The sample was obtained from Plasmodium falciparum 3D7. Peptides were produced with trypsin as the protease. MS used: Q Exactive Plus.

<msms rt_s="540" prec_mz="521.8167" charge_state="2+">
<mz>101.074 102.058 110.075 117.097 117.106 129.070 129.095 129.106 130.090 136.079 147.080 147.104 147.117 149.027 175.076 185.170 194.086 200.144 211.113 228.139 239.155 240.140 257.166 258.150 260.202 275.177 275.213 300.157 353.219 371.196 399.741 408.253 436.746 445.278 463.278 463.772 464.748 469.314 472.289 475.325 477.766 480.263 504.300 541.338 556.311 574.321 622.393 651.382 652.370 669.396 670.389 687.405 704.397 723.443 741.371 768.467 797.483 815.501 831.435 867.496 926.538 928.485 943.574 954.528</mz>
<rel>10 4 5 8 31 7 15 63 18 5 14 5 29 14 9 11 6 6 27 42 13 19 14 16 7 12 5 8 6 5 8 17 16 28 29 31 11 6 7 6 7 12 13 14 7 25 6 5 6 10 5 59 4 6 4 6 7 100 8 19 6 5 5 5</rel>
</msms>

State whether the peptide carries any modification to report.
Negative.

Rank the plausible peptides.
VQKLEGIQK
Confidence: confident, 99%

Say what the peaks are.
mz,ion
300.157,internal-LEG
399.741,y7-NH3++
408.253,y7++
445.278,y4
463.278,y8-H2O++
463.772,y8-NH3++
469.314,b4
472.289,y8++
556.311,y5-H2O
574.321,y5
669.396,y6-H2O
687.405,y6
768.467,b7
797.483,y7-H2O
815.501,y7
926.538,y8-NH3

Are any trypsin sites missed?
The number of missed sites is 1: after K3.